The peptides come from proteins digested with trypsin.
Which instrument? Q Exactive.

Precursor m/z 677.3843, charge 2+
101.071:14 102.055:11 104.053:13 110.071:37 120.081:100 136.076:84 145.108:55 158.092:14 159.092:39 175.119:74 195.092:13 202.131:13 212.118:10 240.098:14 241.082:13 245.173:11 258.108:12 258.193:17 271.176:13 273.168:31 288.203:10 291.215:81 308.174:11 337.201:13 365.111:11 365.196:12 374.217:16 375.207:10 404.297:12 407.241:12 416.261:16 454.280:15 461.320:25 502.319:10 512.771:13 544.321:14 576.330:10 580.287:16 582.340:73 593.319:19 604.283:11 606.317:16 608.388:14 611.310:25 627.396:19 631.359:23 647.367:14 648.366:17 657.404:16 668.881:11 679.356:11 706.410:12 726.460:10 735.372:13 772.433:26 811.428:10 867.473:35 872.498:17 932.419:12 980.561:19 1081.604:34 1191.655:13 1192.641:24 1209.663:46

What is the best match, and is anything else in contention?
[iTRAQ4plex]-QTIGLDFFLR 0.99

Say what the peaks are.
- 101.07: imm Q
- 120.08: imm F
- 145.11: whole tag
- 158.09: y1-NH3
- 175.12: y1
- 245.17: a1
- 271.18: y2-NH3
- 273.17: b1
- 288.20: y2
- 374.22: b2
- 544.32: b4
- 582.34: y4
- 657.40: b5
- 679.36: y5-H2O
- 772.43: b6
- 867.47: y7
- 980.56: y8
- 1081.60: y9

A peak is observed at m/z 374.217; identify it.
The peak at m/z 374.217 belongs to b2, i.e. the first 2 residues (QT), charge 1+.

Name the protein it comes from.
Ras-related protein Rab-28 (Rab28, Q99KL7), residues 43 to 52.